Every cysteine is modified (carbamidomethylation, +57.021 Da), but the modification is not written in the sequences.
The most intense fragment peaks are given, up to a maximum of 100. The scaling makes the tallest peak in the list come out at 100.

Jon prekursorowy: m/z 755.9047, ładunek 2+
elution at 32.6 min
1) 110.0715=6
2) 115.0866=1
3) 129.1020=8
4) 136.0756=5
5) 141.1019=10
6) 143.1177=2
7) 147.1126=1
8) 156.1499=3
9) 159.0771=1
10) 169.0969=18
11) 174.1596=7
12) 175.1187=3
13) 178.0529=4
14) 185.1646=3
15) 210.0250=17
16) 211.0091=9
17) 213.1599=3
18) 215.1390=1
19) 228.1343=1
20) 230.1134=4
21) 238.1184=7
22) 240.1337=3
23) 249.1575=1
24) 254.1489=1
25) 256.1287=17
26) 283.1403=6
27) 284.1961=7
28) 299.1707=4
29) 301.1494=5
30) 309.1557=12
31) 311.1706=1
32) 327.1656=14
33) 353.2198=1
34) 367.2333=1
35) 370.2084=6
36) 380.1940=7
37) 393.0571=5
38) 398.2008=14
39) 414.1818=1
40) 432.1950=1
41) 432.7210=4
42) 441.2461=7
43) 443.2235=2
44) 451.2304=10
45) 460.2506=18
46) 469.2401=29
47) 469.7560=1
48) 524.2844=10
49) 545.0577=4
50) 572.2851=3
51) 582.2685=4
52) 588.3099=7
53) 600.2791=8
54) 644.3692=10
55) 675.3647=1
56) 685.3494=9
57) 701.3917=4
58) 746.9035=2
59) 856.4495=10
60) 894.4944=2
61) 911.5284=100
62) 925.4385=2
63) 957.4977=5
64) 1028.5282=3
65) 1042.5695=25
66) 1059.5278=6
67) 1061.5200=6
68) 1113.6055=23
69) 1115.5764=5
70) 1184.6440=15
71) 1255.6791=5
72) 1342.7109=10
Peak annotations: 175.1187 [y1+] | 460.2506 [y4+] | 588.3099 [y5+] | 701.3917 [y6+] | 911.5284 [y8+] | 1042.5695 [y9+] | 1113.6055 [y10+] | 1184.6440 [y11+] | 1255.6791 [y12+] | 1342.7109 [y13+] | 169.0969 [b2+] | 256.1287 [b3+] | 327.1656 [b4+] | 398.2008 [b5+] | 469.2401 [b6+] | 600.2791 [b7+] | 443.2235 [y4-NH3+] | 894.4944 [y8-NH3+] | 238.1184 [b3-H2O+] | 309.1557 [b4-H2O+] | 380.1940 [b5-H2O+] | 451.2304 [b6-H2O+] | 582.2685 [b7-H2O+] | 141.1019 [a2+] | 228.1343 [a3+] | 299.1707 [a4+] | 370.2084 [a5+] | 441.2461 [a6+] | 572.2851 [a7+] | 746.9035 [precursor-H2O++] | 159.0771 [internal AS] | 230.1134 [internal ASA] | 301.1494 [internal ASAA]
First choice: PASAAAMPLLQPSTR
Probability correct: 99%
Chemical formula: C65H111N19O20S; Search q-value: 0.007; From protein: High molecularmass nuclear antigen, putative (BN1205_025250, B9Q5E6); Precursor neutral mass: 1509.795 Da

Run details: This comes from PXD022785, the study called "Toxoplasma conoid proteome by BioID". Sample species: Toxoplasma gondii RH. Sample details: strain: RH Δku80 TATi; material: tachyzoites; treatment: biotin; dose: 150 µM; time: 24 h; medium: ED1 medium in human foreskin fibroblasts; extract: streptavidin pulldown. The digest was prepared with trypsin. Instrument | Q Exactive.